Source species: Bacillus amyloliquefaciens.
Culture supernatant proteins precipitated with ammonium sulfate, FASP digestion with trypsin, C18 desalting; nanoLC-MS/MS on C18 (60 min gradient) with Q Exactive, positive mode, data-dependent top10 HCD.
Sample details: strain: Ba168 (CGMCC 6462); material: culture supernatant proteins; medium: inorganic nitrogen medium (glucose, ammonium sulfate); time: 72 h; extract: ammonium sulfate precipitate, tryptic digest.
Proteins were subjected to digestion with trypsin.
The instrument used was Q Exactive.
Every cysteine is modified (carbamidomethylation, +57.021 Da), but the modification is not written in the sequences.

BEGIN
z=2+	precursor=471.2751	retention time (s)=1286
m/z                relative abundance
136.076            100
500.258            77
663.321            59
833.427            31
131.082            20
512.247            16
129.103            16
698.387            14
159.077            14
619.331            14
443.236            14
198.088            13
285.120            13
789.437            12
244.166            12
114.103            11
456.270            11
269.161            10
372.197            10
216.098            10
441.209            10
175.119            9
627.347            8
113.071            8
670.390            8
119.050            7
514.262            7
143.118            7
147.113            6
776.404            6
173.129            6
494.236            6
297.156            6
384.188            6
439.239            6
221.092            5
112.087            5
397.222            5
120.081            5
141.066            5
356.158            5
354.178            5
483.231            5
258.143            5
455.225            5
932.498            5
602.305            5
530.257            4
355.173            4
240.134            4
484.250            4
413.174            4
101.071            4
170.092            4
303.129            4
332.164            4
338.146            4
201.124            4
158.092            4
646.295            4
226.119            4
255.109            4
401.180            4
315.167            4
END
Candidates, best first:
  REDLIAPK 0.90
Modifications: none | Chemical formula: C41H72N12O13 | Precursor mass error: +1.6 ppm | Share of listed intensity explained: 11% | Backbone bonds with an ion: 5 of 7 | Observed mass: 940.536 Da | Order not fixed by the main ion series: R1-D3
Peak labels: imm R-NH3 (112.09), y1-H2O+ (129.10), y1+ (147.11), y2+ (244.17), b3+ (401.18), b4+ (514.26), b5+ (627.35), a6+ (670.39), b6+ (698.39)